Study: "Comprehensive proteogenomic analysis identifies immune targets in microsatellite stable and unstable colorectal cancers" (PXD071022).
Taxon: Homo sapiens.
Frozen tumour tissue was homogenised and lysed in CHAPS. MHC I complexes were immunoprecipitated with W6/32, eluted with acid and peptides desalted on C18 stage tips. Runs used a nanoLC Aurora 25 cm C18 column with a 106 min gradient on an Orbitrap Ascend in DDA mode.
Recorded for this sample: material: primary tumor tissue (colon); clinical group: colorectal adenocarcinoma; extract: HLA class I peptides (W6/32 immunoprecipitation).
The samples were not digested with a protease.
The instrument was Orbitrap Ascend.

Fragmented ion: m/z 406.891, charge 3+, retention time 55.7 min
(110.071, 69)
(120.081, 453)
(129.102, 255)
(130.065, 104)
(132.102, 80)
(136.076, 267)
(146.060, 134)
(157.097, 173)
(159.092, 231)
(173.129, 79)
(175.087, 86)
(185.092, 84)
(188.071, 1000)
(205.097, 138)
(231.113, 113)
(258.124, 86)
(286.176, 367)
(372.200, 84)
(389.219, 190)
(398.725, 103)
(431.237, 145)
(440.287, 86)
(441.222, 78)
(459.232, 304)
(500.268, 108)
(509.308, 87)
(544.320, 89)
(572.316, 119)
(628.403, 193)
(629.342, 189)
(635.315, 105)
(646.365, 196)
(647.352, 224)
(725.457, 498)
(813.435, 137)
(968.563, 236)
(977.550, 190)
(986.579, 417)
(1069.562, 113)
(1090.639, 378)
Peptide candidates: {"RSQSIGKGSLW": 0.99}
PTMs: none; Formula: C53H87N17O16; Matched intensity: 21%; Cleavages seen: 5 of 10; From protein: Forkhead box protein N3 (FOXN3, O00409); Taxon: Homo sapiens
Fragment matches: 459.232 [b(4)], 159.092 [immonium W], 647.352 [y(6)], 629.342 [b(6)], 431.237 [a(4)], 205.097 [y(1)], 572.316 [b(5)], 398.725 [b(8)-H2O^2+], 544.320 [a(5)], 372.200 [b(3)], 441.222 [b(4)-H2O]